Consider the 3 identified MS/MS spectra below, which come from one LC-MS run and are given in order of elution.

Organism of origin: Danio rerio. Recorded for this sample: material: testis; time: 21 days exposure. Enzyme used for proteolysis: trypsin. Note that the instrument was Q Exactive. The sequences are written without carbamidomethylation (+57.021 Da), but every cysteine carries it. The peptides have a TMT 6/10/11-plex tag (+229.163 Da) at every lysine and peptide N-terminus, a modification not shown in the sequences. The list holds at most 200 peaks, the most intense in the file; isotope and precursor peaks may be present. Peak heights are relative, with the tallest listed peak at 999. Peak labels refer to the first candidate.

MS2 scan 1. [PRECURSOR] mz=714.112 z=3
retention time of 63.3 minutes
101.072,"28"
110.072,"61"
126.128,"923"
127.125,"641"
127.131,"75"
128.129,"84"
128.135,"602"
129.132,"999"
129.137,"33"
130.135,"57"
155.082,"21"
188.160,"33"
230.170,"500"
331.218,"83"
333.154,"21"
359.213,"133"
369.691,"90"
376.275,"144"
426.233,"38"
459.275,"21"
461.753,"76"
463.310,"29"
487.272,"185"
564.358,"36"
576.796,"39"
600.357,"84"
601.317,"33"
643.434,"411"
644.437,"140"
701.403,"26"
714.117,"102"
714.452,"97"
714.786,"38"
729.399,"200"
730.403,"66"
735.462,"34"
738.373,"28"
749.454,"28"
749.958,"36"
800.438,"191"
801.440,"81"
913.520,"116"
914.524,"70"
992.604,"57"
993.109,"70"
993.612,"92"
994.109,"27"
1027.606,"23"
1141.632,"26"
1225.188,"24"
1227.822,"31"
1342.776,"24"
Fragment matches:
  376.275 y1 +K
  643.434 y4 +PGL
  1227.822 y7 +LNK
  359.213 b1 +E
  487.272 b2 +Q
  600.357 b3 +I
  729.399 b4 +E
  800.438 b5 +A
  913.520 b6 +I
  749.454 b9++ +LNK
  331.218 a1
  459.275 a2
  701.403 a4
  714.117 precursor+++
  155.082 internal-PG
  101.072 immonium Q
  230.170 tag ion
  126.128 tag reporter
  127.125 tag reporter
  127.131 tag reporter
  128.129 tag reporter
  128.135 tag reporter
  129.132 tag reporter
  129.137 tag reporter
  130.135 tag reporter
  644.437 y4 M+1
  714.452 precursor+++ M+1
  714.786 precursor+++ M+2
  730.403 b4 M+1
  749.958 b9++ M+1
  801.440 b5 M+1
  914.524 b6 M+1
Peptide candidates:
#1 EQIEAILNKPGLK: 0.99
Molecular formula: C89[13C]12H173N20[15N]3O26 | Matched intensity: 88% | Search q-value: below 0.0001

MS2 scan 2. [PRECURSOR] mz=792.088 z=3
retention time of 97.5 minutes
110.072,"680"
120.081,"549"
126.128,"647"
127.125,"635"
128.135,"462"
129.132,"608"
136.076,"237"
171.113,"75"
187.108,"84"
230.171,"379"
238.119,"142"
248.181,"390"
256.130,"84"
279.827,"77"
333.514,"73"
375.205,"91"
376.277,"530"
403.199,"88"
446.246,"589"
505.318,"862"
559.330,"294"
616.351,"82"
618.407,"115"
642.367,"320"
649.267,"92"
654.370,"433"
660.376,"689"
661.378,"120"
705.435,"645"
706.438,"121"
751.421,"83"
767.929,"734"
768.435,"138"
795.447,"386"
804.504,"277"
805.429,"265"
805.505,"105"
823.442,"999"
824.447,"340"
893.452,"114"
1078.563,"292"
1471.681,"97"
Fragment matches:
  376.277 y1 +K
  505.318 y2 +E
  618.407 y3 +I
  705.435 y4 +S
  804.504 y5 +V
  446.246 b2 +TD
  559.330 b3 +I
  660.376 b4 +T
  823.442 b5 +Y
  1078.563 b8 +PTG
  642.367 b4-H2O
  805.429 b5-H2O
  795.447 a5
  187.108 internal-VS
  238.119 internal-PTG-H2O
  256.130 internal-PTG
  403.199 internal-PTGF
  649.267 internal-PTGFMD
  120.081 immonium F
  136.076 immonium Y
  230.171 tag ion
  126.128 tag reporter
  127.125 tag reporter
  128.135 tag reporter
  129.132 tag reporter
  661.378 b4 M+1
  706.438 y4 M+1
  805.505 y5 M+1
  824.447 b5 M+1
Peptide candidates:
#1 TDITYPTGFMDVVSIEK: 0.99
Molecular formula: C102[13C]8H174N20[15N]2O33S | Matched intensity: 78% | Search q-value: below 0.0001

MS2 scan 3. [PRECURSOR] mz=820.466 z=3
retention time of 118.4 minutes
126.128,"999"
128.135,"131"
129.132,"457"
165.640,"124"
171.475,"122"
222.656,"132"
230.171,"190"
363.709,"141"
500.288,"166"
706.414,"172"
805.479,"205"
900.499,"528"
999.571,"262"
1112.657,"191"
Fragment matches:
  706.414 y5
  805.479 y6 +V
  900.499 b7
  999.571 b8 +V
  1112.657 b9 +I
  230.171 tag ion
  126.128 tag reporter
  128.135 tag reporter
  129.132 tag reporter
Peptide candidates:
#1 TLDGGLNVIQLETAVGAAMK: 0.90
Molecular formula: C102[13C]8H189N25[15N]2O33S | Matched intensity: 82% | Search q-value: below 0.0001